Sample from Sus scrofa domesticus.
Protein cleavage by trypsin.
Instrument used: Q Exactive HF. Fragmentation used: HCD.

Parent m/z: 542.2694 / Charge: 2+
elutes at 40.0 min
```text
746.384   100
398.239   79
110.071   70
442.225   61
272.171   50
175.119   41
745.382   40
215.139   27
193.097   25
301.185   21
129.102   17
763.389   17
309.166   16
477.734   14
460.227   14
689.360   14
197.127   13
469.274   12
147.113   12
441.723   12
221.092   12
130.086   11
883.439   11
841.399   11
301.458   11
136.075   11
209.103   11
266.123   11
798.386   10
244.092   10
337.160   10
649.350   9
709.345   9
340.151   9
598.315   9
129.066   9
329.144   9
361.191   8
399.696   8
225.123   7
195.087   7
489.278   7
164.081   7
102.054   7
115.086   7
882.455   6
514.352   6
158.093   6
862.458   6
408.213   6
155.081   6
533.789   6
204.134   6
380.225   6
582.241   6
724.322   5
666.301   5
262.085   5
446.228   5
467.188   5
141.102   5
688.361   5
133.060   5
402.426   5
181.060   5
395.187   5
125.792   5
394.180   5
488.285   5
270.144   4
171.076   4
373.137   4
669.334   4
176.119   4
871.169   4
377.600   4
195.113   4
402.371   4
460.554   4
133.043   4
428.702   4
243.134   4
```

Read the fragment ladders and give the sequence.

A neutral mass of 1082.524 Da follows from the precursor at m/z 542.2694 with charge 2+.

We read the y series from the C-terminus, starting from water plus a proton (19.018):
y1 147.113: +128.095 = K
y2 204.134: +57.021 = G
y3 301.185: +97.051 = P
y4 398.239: +97.054 = P
y5 469.274: +71.035 = A
y6 598.315: +129.041 = E
y8 841.399: +243.084 = tentatively D + Q, or E + N, or G + W, order unknown
Subtract the last y ion from the whole peptide (MH+): 242.13 = tentatively E + L/I, or K + N, order unknown

Result: {242.13}{243.084}EAPPGK, incomplete where a mass is shown.

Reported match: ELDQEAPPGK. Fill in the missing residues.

The gap of 242.13 is EL, calculated 242.127.
The gap of 243.084 is DQ, calculated 243.086.
The whole peptide comes to 1082.524 Da, against 1082.524 measured.

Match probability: 99%
Annotated peaks:
| m/z | ion |
|---|---|
| 147.113 | y1 |
| 204.134 | y2 |
| 301.185 | y3 |
| 398.239 | y4 |
| 469.274 | y5 |
| 598.315 | y6 |
| 841.399 | y8 |
| 243.134 | b2 |
| 129.102 | y1-H2O |
| 130.086 | y1-NH3 |
| 380.225 | y4-H2O |
| 709.345 | y7-NH3 |
| 225.123 | b2-H2O |
| 340.151 | b3-H2O |
| 102.054 | a1 |
| 215.139 | a2 |
| 329.144 | int(QEA) |
| 373.137 | int(DQE) |